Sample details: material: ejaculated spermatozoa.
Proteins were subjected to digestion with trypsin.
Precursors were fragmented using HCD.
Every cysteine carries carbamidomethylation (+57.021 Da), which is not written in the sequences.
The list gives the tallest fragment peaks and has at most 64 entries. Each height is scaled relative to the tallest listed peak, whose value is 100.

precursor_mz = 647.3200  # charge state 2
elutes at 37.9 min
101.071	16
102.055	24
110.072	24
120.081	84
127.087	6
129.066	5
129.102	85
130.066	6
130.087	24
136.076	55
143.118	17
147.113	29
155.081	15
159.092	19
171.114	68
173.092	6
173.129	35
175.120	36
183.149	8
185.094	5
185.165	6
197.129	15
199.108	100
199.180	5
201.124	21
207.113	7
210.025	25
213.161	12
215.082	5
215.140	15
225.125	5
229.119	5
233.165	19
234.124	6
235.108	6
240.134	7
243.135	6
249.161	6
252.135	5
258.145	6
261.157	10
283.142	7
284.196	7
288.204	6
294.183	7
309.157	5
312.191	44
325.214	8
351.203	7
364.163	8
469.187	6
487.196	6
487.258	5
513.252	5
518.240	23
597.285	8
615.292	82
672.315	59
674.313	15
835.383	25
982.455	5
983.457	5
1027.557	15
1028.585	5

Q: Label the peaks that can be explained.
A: immonium F = 120.081, internal GP-CO = 127.087, y1-H2O+ = 129.102, y1-NH3+ = 130.087, immonium Y = 136.076, y1+ = 147.113, internal GP = 155.081, a2+ = 171.114, internal VL-CO = 185.165, b2+ = 199.108, internal VL = 213.161, internal GPP = 252.135, a3+ = 284.196, b3-H2O+ = 294.183, internal GPPG = 309.157, b3+ = 312.191, y3+ = 364.163, internal PPGCG = 469.187, y5+ = 518.240, y6+ = 615.292, y7+ = 672.315, y8+ = 835.383, y9+ = 982.455, y9+ iso1 = 983.457

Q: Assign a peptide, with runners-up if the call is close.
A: [Acetyl]-GVLFYGPPGCGK
P(correct): 99%

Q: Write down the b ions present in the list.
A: b2 and b3.

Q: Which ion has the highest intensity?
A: The ion at m/z 199.108 is b2+, corresponding to the first 2 residues (GV), charge 1+.

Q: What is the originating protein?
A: Transitional endoplasmic reticulum ATPase (VCP, P55072), residues 513 to 524.